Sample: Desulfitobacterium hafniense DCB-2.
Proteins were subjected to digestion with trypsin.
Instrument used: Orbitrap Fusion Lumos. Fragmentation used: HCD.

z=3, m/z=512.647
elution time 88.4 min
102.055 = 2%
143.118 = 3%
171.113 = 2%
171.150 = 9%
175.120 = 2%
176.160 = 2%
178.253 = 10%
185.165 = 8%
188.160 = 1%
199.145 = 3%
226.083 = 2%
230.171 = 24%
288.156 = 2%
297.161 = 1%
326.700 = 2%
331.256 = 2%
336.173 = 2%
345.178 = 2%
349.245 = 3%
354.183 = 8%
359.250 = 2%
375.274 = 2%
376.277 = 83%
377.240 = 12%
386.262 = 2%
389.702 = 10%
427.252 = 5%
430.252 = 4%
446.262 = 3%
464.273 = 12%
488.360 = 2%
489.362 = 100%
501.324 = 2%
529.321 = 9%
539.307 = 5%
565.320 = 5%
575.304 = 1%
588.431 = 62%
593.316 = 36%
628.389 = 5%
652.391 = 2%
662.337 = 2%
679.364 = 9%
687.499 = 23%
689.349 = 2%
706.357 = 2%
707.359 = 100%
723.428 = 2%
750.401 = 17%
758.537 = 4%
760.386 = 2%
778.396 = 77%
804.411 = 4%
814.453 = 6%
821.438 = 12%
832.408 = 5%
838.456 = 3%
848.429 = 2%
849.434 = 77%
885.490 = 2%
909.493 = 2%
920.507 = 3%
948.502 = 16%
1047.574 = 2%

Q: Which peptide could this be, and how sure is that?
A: (+229.16)-FSENAAVVIK(+229.16) (confidence 0.99)

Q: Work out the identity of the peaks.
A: 376.277 y1+ +K(+229.16); 489.362 y2+ +I; 588.431 y3+ +V; 687.499 y4+ +V; 758.537 y5+ +A; 377.240 b1+ +(+229.16)-F; 464.273 b2+ +S; 593.316 b3+ +E; 707.359 b4+ +N; 778.396 b5+ +A; 849.434 b6+ +A; 948.502 b7+ +V; 1047.574 b8+ +V; 359.250 y1-NH3+; 446.262 b2-H2O+; 575.304 b3-H2O+; 689.349 b4-H2O+; 760.386 b5-H2O+; 832.408 b6-NH3+; 349.245 a1+; 565.320 a3+; 679.364 a4+; 750.401 a5+; 821.438 a6+; 920.507 a7+; 143.118 int(AV-CO); 171.113 int(AV); 171.150 int(VV-CO); 199.145 int(VV); 102.055 immonium E; 230.171 intact tag

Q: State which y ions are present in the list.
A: y1, y2, y3, y4 and y5.

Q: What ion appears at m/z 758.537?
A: The identity of the m/z 758.537 peak is y5+: the last 5 residues (AVVIK), charge 1+.

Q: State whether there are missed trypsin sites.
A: None were missed.

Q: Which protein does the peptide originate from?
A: Large ribosomal subunit protein uL14 (rplN, B8G1X6), residues 79 to 88.